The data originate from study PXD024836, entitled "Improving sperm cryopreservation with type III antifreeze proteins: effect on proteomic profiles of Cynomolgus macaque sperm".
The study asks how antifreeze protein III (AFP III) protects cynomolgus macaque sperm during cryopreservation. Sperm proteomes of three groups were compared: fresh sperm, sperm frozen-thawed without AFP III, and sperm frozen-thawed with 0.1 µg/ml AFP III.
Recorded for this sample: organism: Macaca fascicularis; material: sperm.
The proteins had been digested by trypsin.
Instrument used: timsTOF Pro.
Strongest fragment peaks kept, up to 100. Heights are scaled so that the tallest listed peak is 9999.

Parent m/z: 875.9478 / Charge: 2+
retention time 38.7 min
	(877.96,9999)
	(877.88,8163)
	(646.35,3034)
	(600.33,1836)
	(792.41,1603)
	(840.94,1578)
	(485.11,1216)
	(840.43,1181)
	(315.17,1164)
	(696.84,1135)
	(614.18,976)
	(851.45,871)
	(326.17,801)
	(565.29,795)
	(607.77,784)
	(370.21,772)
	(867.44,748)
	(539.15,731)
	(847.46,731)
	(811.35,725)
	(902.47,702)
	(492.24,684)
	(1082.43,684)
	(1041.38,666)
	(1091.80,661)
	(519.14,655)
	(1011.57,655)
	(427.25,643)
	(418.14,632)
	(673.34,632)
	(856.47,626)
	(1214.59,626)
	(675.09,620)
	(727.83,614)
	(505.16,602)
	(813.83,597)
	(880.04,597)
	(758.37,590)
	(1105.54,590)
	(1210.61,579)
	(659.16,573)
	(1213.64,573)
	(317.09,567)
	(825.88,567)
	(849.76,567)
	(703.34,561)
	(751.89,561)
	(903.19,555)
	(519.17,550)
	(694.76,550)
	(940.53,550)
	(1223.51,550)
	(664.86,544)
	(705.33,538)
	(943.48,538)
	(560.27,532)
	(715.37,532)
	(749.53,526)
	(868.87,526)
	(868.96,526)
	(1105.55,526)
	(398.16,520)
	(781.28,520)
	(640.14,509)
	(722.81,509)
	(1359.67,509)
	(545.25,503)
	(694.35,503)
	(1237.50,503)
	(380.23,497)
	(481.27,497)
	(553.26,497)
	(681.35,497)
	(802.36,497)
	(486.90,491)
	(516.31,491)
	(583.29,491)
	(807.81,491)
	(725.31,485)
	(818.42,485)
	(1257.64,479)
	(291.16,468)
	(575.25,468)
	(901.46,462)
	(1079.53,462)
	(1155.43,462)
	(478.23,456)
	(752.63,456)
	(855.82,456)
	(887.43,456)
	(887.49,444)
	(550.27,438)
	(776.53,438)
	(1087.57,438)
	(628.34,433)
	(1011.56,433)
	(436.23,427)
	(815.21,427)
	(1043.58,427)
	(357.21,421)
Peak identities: 646.35: y6, 840.94: y16²⁺+i, 840.43: y16²⁺, 565.29: b6, 867.44: precursor-NH3²⁺, 1105.55: b11, 1257.64: y12, 887.49: y8, 628.34: y6-H2O
Sequence: APPLDAQGNIQPPASFK
Confidence: 0.90
Modified residues: none | Elemental formula: C79H123N21O24 | Monoisotopic mass: 1749.9050 Da | Error: -13.7 ppm | Observed mass: 1749.881 Da | Residues the ladder does not order: P2-D5, Q7-N9, I10-Q11, P12-K17